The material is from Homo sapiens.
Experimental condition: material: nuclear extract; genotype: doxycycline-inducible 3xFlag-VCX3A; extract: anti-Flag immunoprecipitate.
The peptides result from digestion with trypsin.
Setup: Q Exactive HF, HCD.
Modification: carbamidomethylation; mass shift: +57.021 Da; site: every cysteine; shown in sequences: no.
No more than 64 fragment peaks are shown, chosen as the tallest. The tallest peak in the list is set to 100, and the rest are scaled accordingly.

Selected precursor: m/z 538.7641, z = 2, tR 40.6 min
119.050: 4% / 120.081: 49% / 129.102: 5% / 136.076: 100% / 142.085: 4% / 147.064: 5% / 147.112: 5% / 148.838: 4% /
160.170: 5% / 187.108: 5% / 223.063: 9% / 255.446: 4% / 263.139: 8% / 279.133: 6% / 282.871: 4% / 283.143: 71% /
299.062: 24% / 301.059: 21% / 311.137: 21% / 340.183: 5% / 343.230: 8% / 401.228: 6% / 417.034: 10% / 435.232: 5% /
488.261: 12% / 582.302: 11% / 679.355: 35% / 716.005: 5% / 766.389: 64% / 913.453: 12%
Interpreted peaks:
| m/z | ion |
|---|---|
| 279.13 | y(2) +PY |
| 435.23 | y(3) +R |
| 582.30 | y(4) +F |
| 679.36 | y(5) +P |
| 340.18 | y(5)^2 |
| 766.39 | y(6) +S |
| 913.45 | y(7) +F |
| 311.14 | b(2) +YF |
| 283.14 | a(2) |
| 401.23 | internal-PFR |
| 488.26 | internal-SPFR |
| 120.08 | imm(F) |
| 136.08 | imm(Y) |
Ranked matches:
1. YFSPFRPY | 0.99
Modifications: none; Formula: C55H69N11O12; Theoretical neutral mass: 1075.5127 Da; Mass error: +0.9 ppm; Backbone bonds with an ion: 6 of 7; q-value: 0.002; Cleavage: one end was not made by the enzyme; Residues whose order the peaks leave open: P7-Y8